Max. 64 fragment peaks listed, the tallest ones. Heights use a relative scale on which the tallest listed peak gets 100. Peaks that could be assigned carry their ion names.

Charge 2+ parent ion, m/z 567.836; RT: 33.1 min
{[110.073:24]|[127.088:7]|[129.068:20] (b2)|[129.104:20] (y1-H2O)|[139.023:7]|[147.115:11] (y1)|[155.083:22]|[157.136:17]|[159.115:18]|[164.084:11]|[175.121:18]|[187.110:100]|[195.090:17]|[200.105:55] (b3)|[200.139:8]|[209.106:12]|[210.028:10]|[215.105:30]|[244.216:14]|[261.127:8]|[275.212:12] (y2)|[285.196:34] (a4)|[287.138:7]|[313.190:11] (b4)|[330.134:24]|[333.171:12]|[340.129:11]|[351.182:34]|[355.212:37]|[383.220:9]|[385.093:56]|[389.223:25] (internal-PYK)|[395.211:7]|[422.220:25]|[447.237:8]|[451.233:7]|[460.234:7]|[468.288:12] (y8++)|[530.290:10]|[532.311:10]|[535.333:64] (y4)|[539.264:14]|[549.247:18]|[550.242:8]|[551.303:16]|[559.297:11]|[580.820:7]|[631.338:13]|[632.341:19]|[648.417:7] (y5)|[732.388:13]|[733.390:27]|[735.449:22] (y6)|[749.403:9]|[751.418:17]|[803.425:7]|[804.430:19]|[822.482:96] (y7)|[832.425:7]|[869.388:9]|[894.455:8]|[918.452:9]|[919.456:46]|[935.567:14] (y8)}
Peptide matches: {"AGAISSIPYKK": 0.99}
Explained intensity: 32%
Bonds covered: 8 of 10
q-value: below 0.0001
Measured neutral mass: 1133.657 Da
Likely interfering peptide: DVDATTFAHR [z=2] - y1 175.12, b2 215.11, b3 330.13, y3 383.22, y4 530.29, y5 631.34, y6 732.39, y7 803.43, y8 918.45

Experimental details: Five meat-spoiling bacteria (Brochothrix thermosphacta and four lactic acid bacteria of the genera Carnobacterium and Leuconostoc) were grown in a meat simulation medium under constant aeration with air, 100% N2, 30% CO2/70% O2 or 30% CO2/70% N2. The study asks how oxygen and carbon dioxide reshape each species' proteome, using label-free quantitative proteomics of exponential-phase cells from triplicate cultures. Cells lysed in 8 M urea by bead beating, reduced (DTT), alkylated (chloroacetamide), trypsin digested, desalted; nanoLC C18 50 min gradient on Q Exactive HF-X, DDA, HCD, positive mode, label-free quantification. The sample: material: bacterial cells; medium: meat simulation medium; time: exponential growth phase. Enzymatic digestion was performed using trypsin. Instrument used: Q Exactive HF-X. Fragmentation used: HCD.